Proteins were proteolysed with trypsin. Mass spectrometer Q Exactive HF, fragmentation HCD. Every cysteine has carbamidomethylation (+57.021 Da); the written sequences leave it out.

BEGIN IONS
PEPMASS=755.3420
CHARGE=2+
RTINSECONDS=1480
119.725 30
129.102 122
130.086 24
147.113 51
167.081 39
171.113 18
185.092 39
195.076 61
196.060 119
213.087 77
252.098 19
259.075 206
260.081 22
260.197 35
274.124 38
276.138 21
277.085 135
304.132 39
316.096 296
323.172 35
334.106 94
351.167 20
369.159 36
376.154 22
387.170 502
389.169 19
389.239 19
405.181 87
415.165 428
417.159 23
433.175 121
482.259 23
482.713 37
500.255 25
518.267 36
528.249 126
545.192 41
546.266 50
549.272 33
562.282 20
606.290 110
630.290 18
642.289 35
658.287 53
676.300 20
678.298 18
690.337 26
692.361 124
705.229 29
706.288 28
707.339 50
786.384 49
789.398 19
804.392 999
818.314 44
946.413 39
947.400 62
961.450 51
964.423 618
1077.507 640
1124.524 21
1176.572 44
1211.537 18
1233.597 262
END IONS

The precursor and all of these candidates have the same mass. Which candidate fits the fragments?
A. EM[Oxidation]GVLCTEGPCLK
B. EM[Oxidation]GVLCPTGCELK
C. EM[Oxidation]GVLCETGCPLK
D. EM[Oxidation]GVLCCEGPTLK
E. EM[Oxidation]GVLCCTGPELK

EM[Oxidation]GVLCPTGCELK, candidate B.

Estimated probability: 99%
Fragment ions: y1 147.113, y2 260.197, y3 389.239, y4 549.272, y5 606.290, y6 707.339, y7 804.392, y8 964.423, y8++ 482.713, y9 1077.507, y10 1176.572, y11 1233.597, b2 277.085, b3 334.106, b4 433.175, b6 706.288, y1-H2O 129.102, y1-NH3 130.086, y7-H2O 786.384, y8-H2O 946.413, y8-NH3 947.400, b2-CH4SO 213.087, b2-H2O 259.075, b3-H2O 316.096, b4-H2O 415.165, b5-CH4SO 482.259, b5-H2O 528.249, b6-CH4SO 642.289, a4 405.181, a6 678.298, int(LC) 274.124, int(M[Oxidation]GV) 304.132, int(PTGCEL) 658.287